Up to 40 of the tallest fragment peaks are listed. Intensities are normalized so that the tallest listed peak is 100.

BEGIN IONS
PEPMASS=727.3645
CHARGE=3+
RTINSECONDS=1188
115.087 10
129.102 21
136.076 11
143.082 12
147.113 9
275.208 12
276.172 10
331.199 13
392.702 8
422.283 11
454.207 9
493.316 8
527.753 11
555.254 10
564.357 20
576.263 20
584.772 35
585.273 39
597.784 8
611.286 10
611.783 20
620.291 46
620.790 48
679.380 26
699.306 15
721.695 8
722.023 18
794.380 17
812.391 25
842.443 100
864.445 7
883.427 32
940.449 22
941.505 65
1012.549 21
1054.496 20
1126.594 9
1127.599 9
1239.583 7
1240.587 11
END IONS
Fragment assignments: 115.09 = a2, 129.10 = y1-H2O, 136.08 = imm. Y, 143.08 = b2, 147.11 = y1, 275.21 = y2, 276.17 = FK internal, 422.28 = y3, 454.21 = b5, 493.32 = y4, 527.75 = b12(2+), 555.25 = b6, 564.36 = y5, 576.26 = b13-NH3(2+), 584.77 = b13(2+), 585.27 = b13(2+)+i, 611.29 = b14-H2O(2+), 611.78 = b14-NH3(2+), 620.29 = b14(2+), 620.79 = b14(2+)+i, 679.38 = y6, 699.31 = b8, 721.70 = precursor-NH3(3+), 722.02 = precursor-NH3(3+)+i, 794.38 = b9-H2O, 812.39 = b9, 842.44 = y7, 883.43 = b10, 940.45 = b11, 941.51 = y8, 1012.55 = y9, 1054.50 = b12, 1126.59 = y10, 1127.60 = y10+i, 1239.58 = b14
Plausible peptides:
- AASSHTGSLAGNNAVYDAAFKK: 99%
Elemental formula: C94H146N28O32; Error: +2.7 ppm; Bond coverage: 17 of 21; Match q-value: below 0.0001; Measured neutral mass: 2179.072 Da; Order not shown by the fragments: S3-H5, G7-S8

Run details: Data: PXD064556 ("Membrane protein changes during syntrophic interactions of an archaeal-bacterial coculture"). Species in the dataset: Nitratidesulfovibrio vulgaris str. Hildenborough and Methanococcus maripaludis S2. The sample: treatment: monoculture; material: whole cells; medium: CCMA medium, anaerobic, 37 °C; time: stationary phase. Proteolysis was carried out with trypsin. The fragmentation method was HCD, and the measurements were made on Orbitrap Exploris 480.